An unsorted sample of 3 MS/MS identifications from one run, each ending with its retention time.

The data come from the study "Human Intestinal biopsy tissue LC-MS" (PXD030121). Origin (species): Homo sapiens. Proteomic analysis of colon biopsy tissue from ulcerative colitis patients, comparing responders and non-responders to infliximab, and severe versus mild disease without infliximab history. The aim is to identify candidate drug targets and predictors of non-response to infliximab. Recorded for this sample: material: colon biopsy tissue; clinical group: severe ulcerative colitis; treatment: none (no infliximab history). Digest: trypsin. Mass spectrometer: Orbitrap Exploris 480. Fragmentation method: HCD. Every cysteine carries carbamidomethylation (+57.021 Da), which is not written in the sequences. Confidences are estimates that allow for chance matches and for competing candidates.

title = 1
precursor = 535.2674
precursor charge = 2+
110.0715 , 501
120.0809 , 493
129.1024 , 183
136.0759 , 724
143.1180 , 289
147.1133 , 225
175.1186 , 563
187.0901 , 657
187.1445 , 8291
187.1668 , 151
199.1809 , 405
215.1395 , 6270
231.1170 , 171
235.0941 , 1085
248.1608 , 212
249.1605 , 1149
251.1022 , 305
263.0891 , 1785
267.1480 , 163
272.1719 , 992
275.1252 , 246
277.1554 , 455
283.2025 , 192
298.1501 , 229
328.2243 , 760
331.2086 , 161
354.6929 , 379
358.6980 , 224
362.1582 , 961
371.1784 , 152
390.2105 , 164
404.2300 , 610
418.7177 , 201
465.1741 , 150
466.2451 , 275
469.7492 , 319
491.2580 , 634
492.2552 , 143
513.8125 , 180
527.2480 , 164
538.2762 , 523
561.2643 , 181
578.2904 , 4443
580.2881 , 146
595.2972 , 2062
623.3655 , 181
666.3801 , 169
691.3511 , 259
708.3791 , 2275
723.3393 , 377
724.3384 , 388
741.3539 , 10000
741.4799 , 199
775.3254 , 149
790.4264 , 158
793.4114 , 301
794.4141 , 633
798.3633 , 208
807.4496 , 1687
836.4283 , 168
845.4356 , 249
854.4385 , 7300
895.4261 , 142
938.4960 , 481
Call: MMVLGHEPR
Certainty: near certain
Fragment annotation:
708.3791  y6
595.2972  y5
263.0891  b2
807.4496  y7
235.0941  a2
272.1719  y2
362.1582  b3
404.2300  y7++
175.1186  y1
538.2762  y4
110.0715  imm H
938.4960  y8
354.6929  y6++
469.7492  y8++
691.3511  y6-NH3
298.1501  y5++
798.3633  b7
790.4264  y7-NH3
895.4261  b8
Elution time: 20.2 minutes

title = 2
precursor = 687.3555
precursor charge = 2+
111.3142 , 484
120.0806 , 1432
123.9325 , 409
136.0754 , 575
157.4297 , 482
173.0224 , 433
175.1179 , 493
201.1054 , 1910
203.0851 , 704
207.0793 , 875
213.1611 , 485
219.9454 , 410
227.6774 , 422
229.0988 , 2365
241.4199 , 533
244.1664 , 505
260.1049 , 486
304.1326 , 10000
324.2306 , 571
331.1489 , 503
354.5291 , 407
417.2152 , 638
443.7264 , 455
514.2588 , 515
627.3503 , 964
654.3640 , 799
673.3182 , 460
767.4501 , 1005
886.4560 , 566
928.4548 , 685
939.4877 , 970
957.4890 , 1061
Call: MATPLLMQALPMG
Certainty: near certain
Fragment annotation:
304.1326  b3
229.0988  PM internal
201.1054  PM-CO internal
957.4890  b9
939.4877  b9-H2O
627.3503  b6
207.0793  y2
654.3640  PLLMQA internal
203.0851  b2
417.2152  y4
324.2306  PLL internal
886.4560  b8
260.1049  MQ internal
Elution time: 84.8 minutes

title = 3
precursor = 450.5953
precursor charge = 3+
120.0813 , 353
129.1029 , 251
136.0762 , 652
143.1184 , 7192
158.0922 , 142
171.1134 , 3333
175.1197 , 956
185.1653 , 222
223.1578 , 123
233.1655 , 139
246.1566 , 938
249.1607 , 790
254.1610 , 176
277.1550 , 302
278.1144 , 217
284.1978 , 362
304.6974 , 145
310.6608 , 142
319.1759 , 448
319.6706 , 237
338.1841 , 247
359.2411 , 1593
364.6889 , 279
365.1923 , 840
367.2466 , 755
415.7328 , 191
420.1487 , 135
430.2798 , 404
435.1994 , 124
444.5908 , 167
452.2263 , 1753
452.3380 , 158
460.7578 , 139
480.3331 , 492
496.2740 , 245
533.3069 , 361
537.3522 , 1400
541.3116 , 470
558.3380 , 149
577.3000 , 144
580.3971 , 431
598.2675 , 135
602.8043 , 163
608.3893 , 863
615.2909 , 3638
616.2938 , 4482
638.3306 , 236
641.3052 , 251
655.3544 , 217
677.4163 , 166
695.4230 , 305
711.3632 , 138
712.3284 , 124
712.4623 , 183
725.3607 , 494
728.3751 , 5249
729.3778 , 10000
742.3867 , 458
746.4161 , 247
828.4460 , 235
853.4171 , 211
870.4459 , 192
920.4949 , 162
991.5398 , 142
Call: RPLLGASN(-nh3)QALAR
Certainty: very likely
Fragment annotation:
359.2411  y3
537.3522  b5
175.1197  y1
246.1566  y2
608.3893  b6
367.2466  b3
725.3607  y7-NH3
480.3331  b4
541.3116  y5-NH3
742.3867  y7
580.3971  a6
430.2798  y4
284.1978  LLG internal
695.4230  b7
496.2740  b10++
319.6706  y6-NH3++
638.3306  y6-NH3
655.3544  y6
853.4171  y9-NH3
870.4459  y9
254.1610  b2
444.5908  prec-H2O+++
677.4163  b7-H2O
920.4949  b9
452.3380  a4
558.3380  y5
304.6974  b6++
158.0922  y1-NH3
991.5398  b10
460.7578  b9++
Elution time: 21.8 minutes